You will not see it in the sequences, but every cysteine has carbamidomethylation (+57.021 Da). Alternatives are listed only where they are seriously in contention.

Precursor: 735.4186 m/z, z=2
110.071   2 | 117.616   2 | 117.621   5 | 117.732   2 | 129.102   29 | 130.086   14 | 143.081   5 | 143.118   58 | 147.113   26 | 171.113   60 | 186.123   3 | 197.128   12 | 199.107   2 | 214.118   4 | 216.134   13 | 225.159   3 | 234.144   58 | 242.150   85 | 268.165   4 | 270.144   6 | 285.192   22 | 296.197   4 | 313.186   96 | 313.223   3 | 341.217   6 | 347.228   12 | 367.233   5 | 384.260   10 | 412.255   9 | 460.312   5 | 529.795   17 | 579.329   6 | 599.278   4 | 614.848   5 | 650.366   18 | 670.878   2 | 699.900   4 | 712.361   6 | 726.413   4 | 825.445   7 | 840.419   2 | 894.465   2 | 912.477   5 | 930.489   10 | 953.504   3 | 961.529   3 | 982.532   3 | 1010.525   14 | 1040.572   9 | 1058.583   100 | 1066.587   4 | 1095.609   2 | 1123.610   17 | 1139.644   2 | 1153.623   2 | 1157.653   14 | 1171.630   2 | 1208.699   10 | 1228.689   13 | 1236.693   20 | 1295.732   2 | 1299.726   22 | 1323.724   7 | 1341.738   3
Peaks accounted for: y1 = 147.113, y2 = 234.144, y3 = 347.228, y4 = 460.312, y8 = 961.529, y9 = 1058.583, y9^2+ = 529.795, y10 = 1157.653, y10^2+ = 579.329, y11 = 1228.689, y11^2+ = 614.848, y12 = 1299.726, y12^2+ = 650.366, y13^2+ = 699.900, b2 = 171.113, b3 = 242.150, b4 = 313.186, b5 = 412.255, b10 = 1010.525, b11 = 1123.610, b12 = 1236.693, b13 = 1323.724, y1-H2O = 129.102, y1-NH3 = 130.086, y2-H2O = 216.134, y9-H2O = 1040.572, y10-H2O = 1139.644, a2 = 143.118, a4 = 285.192, a5 = 384.260, a10 = 982.532, a11 = 1095.609, a12 = 1208.699, a13 = 1295.732, precursor-H2O^2+ = 726.413, internal AA = 143.081, internal VP = 197.128, internal AVP = 268.165, internal VAAV = 341.217, internal PSREE = 599.278, internal PSREEL = 712.361
Interpretation: AVAAVPSREELLSK, 99%
Bond coverage: 10 of 13
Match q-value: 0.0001
Measured neutral mass: 1468.823 Da
Order not shown by the fragments: S7-E10

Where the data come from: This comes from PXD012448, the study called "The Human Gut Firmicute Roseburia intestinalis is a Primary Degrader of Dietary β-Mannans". The specimen is from Roseburia intestinalis L1-82. Recorded for this sample: strain: L1-82; genome: PRJNA30005; medium: YCFA with 0.5% glucose; time: mid-exponential phase. The digest was prepared with trypsin. The peptide ions were fragmented by HCD; the mass spectrometer was Q Exactive.